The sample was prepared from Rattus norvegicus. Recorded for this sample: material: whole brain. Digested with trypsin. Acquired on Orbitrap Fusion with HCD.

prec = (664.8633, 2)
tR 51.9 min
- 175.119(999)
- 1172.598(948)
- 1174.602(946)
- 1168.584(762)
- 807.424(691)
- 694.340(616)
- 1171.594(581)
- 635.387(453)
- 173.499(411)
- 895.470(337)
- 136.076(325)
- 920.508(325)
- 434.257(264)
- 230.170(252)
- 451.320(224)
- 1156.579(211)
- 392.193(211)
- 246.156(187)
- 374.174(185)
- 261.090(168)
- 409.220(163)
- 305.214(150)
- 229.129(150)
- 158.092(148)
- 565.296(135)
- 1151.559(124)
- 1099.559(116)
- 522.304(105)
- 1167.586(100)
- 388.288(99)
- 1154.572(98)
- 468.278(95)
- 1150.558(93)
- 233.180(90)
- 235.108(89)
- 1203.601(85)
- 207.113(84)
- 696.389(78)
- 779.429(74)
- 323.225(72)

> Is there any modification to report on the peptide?
Yes, it is modified: a TMTpro tag on the N-terminus.

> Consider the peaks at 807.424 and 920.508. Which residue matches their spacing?
They sit 113.084 apart, and that matches leucine or isoleucine (L/I) (residue mass 113.084).

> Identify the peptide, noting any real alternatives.
1. (tmtpro)-EMELIYAR 0.99

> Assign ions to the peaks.
175.119 (y1), 807.424 (b4), 694.340 (b3), 635.387 (y5), 895.470 (y7), 136.076 (imm(Y)), 920.508 (b5), 434.257 (b1), 392.193 (y3-NH3), 246.156 (y2), 374.174 (internal-MEL), 261.090 (internal-ME), 409.220 (y3), 305.214 (intact tag), 229.129 (y2-NH3), 158.092 (y1-NH3), 565.296 (b2), 522.304 (y4), 235.108 (internal-YA), 207.113 (internal-YA-CO), 779.429 (a4)

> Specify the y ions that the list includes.
y1, y2, y3, y4, y5 and y7.